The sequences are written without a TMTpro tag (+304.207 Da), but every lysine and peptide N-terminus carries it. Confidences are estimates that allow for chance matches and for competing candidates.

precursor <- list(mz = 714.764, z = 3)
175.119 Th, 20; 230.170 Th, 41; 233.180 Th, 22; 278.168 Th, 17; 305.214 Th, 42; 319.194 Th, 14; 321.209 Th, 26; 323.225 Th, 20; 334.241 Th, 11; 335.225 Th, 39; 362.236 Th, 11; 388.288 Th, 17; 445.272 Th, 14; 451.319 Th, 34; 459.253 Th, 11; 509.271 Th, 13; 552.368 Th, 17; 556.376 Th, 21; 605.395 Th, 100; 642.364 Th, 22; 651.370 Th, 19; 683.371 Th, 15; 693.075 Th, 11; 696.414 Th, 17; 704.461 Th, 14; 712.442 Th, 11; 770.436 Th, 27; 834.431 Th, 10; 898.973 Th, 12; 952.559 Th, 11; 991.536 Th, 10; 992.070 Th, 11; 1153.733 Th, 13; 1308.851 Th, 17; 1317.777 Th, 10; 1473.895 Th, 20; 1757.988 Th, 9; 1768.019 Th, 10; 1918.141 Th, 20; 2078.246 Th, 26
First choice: GM[+15.9949]PIN[+0.9840]GTLKPGK (almost certain, 98%)
Modifications: oxidation on M2 and deamidation on N5
Chemical formula: C77[13C]21H167N17[15N]6O26S
Calculated mass: 2141.2700 Da
Cleavages seen: 6 of 11
Protein match: Vacuolar protein sorting 13D (Vps13d, B1ART2)
Protein positions: 3201-3212
Organism: Mus musculus
Assignments:
* 305.214 = cleaved tag
* 334.241 = a1
* 362.236 = b1
* 445.272 = b2-CH4SO
* 451.319 = y1
* 509.271 = b2
* 605.395 = y3
* 704.461 = GTLK internal
* 712.442 = y8^2
* 770.436 = b5-CH4SO
* 834.431 = b5
* 1308.851 = y7
* 1473.895 = b9-CH4SO

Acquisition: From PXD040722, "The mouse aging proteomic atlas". The sample was sourced from Mus musculus. Sample conditions: strain: C57BL/6J; genotype: wild type; mixed in run: ages 6, 15, 24 and 30 months. Digestion of the proteins employed trypsin. Acquisition instrument: Orbitrap Fusion Lumos.